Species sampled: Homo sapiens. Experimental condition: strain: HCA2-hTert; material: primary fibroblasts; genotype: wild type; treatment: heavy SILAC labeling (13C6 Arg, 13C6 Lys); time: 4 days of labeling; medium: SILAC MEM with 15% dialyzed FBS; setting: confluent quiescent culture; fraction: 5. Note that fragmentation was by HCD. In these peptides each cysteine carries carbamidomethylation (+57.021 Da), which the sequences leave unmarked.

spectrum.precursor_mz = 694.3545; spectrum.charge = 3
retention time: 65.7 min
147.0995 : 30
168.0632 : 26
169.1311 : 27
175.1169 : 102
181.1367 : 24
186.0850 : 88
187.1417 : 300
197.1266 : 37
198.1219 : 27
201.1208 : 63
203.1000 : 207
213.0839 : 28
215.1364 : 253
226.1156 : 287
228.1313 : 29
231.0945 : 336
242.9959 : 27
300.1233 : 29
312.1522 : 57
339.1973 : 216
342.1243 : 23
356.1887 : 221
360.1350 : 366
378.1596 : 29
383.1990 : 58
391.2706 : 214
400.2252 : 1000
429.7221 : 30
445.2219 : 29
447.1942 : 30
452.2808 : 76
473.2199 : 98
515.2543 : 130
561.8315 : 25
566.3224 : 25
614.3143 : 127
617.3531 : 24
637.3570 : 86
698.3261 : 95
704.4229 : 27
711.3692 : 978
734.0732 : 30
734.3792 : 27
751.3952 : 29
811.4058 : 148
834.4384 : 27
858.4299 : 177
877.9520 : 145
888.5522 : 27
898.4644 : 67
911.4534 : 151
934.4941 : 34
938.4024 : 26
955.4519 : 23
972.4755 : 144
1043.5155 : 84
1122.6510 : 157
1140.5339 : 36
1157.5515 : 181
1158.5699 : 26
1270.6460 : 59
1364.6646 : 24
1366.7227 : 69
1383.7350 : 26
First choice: TEELPQLINANFPVDPQR [secure]
Elemental formula: C92H145N25O30; Calculated monoisotopic mass: 2080.0589 Da; Error: -8.3 ppm; Intensity explained: 75%; Bond coverage: 14 of 17; Taxon: Homo sapiens; Order not shown by the fragments: T1-E2, P5-Q6, P16-Q17
Assignments:
y1: 175.1169
y3: 400.2252
y4: 515.2543
y5: 614.3143
y6: 711.3692
y6²⁺: 356.1887
y7: 858.4299
y7²⁺: 429.7221
y8: 972.4755
y9: 1043.5155
y10: 1157.5515
y11: 1270.6460
y12: 1383.7350
b2: 231.0945
b3: 360.1350
b4: 473.2199
b6: 698.3261
b7: 811.4058
y3-NH3: 383.1990
y8-NH3: 955.4519
y10-NH3: 1140.5339
b2-H2O: 213.0839
b3-H2O: 342.1243
a2: 203.1000
a4: 445.2219
internal PV-CO: 169.1311
internal NA: 186.0850
internal PV: 197.1266
internal PQ-CO: 198.1219
internal PQ: 226.1156
internal IN: 228.1313
internal PVD: 312.1522
internal LPQ: 339.1973
internal NANF: 447.1942
internal LPQL: 452.2808
internal PQLIN: 566.3224
internal PQLINA: 637.3570